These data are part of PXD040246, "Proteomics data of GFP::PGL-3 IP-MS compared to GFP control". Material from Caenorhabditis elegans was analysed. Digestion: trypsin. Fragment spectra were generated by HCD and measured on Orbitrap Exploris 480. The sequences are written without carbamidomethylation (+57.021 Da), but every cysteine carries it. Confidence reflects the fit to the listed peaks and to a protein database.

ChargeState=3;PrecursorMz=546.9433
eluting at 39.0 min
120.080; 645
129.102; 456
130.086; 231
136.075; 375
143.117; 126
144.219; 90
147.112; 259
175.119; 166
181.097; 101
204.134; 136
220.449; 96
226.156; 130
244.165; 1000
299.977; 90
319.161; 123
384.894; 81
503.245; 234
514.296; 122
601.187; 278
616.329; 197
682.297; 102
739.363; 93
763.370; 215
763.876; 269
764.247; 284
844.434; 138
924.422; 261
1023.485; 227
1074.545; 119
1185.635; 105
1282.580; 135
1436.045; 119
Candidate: IGDAAHMVEVLGSDPK
Confidence: 0.99
Modified residues: none; Elemental formula: C70H115N19O24S; Calculated monoisotopic mass: 1637.8083 Da; Precursor error: -0.1 ppm; Backbone bonds with an ion: 8 of 15; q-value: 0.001; Protein match: Beta-Casp domain-containing protein (ints-9, Q95ZM2); Location: 395-410; Taxon: Caenorhabditis elegans; Observed mass: 1637.808 Da; Residues whose order the peaks leave open: G2-H6, M7-V8, G12-D14
Fragment matches: 129.102 y1-H2O, 130.086 y1-NH3, 143.117 a2, 147.112 y1, 226.156 y2-H2O, 244.165 y2, 503.245 y5, 616.329 y6, 763.370 y15^2+, 763.876 y15^2+ M+1, 844.434 y8, 924.422 b9, 1023.485 b10, 1074.545 y10